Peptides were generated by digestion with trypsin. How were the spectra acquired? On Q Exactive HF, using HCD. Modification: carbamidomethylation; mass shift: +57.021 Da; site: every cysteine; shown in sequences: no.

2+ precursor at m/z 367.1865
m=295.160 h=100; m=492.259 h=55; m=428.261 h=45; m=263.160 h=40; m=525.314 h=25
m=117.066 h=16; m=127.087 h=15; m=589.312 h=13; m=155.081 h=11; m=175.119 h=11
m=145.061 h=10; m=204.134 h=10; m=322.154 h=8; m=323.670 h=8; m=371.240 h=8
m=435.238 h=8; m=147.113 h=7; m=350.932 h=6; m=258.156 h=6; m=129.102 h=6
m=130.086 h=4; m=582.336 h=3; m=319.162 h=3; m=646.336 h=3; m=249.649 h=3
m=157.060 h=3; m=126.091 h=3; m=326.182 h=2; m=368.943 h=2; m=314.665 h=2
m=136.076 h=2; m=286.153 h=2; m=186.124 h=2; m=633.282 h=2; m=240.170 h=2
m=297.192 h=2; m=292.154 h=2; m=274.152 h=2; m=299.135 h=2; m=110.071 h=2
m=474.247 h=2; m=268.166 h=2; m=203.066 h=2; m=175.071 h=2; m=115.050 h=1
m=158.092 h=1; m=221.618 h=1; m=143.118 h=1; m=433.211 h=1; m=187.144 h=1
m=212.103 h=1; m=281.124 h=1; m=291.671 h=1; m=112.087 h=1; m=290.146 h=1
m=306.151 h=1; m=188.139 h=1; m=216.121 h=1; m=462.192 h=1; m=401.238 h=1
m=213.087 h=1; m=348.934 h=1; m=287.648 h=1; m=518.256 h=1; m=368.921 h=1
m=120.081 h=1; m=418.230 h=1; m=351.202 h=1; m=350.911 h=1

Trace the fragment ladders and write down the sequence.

Precursor m/z 367.1865 at 2+ works out to 732.358 Da neutral mass.

y-ion series, C-terminus onward, starting at 19.018 (water plus a proton):
y1 175.119: +156.101 = R
y2 322.154: +147.035 = M(+15.99)
y3 435.238: +113.084 = L/I
y4 492.259: +57.021 = G
y5 589.312: +97.053 = P
y6 646.336: +57.024 = G
Going from the last y ion to the whole peptide (MH+): 87.03 = S

Reading from the N-terminal end, the b series starts at a proton (1.007):
b2 145.061: +144.054 = a gap that fits G + S (order open)
b4 299.135: +154.074 = a gap that fits G + P (order open)
MH+ - H2O - last b ion: 416.22 = an open gap

SGPGIM[Oxidation]R is the matched peptide, and its calculated mass is 732.359 Da. These steps cannot tell L from I.

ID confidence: 0.99
Fragment ions: 112.087 is imm R-NH3, 117.066 is a2, 127.087 is internal GP-CO, 145.061 is b2, 155.081 is internal GP, 158.092 is y1-NH3, 175.119 is y1, 212.103 is internal GPG, 258.156 is y2-CH4SO, 263.160 is y5-CH4SO^2+, 268.166 is internal PGI, 281.124 is b4-H2O, 291.671 is y6-CH4SO^2+, 295.160 is y5^2+, 299.135 is b4, 322.154 is y2, 323.670 is y6^2+, 371.240 is y3-CH4SO, 428.261 is y4-CH4SO, 435.238 is y3, 474.247 is y4-H2O, 492.259 is y4, 525.314 is y5-CH4SO, 582.336 is y6-CH4SO, 589.312 is y5, 646.336 is y6